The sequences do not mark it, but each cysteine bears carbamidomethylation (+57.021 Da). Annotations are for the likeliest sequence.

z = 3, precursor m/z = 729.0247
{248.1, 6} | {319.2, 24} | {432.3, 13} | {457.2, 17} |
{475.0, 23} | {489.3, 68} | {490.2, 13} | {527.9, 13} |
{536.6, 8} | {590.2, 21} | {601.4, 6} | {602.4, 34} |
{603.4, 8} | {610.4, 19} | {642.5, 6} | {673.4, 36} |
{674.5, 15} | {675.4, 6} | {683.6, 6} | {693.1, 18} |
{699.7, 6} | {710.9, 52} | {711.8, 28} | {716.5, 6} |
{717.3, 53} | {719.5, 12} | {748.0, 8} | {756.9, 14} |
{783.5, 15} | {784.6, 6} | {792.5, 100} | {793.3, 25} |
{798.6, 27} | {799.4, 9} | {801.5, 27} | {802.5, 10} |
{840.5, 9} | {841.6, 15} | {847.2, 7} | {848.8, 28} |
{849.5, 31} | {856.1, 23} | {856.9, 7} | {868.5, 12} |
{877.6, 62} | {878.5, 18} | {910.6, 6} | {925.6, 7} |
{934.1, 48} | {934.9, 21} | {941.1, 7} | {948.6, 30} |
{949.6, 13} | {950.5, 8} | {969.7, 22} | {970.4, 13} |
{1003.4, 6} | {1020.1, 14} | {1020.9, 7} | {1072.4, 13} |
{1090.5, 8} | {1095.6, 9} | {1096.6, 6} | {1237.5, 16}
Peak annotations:
248.1	y2
319.2	y3
432.3	y4
457.2	b6-H2O
475.0	y9^2+ or b6
489.3	y5
490.2	y5 isotope
590.2	b7
602.4	y6
603.4	y6 isotope
610.4	b13-H2O^2+
642.5	y12^2+
673.4	y7
674.5	y7 isotope
693.1	b14^2+
748.0	b15-H2O^2+
756.9	b15^2+
783.5	b16-H2O^2+ or y8-H2O
792.5	b16^2+
798.6	y15^2+
801.5	y8
802.5	y8 isotope
848.8	b17^2+
856.1	y16^2+
868.5	b18-H2O^2+
877.6	b18^2+
934.1	b19^2+
941.1	y18-H2O^2+
948.6	y9
949.6	y9 isotope
969.7	b20^2+
1003.4	b11
1020.1	b21^2+ or y20-H2O^2+
1072.4	b12-H2O
1090.5	b12
1095.6	y10
1096.6	y10 isotope
1237.5	b13
Best hit: AGGTGMDPSQTSFFQALGIATK
Confidence in the match: 99%
PTMs: none
Molecular formula: C95H149N25O32S
Theoretical neutral mass: 2184.0521 Da
Precursor mass error: +0.1 ppm
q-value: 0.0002
Protein: 60S acidic ribosomal protein P0 (CHLRE_12g520500v5, A8J5Z0)
Location: 133-154
Taxon: Chlamydomonas reinhardtii
Measured neutral mass: 2184.052 Da
Order not shown by the fragments: A1-M6, P8-Q10, T21-K22

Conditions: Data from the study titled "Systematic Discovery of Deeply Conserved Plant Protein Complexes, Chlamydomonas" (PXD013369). Organism: Chlamydomonas reinhardtii. Sample details: run type: fraction series; strain: UTEX 2337 (cell wall-less); material: whole cells; extract: nuclear extract (CelLytic PN kit); method: size exclusion fractionation (BioSep-SEC-s4000), Orbitrap Fusion; fraction: 14. Protease for the digest: trypsin. The fragment scans are low resolution (about ±0.5 m/z).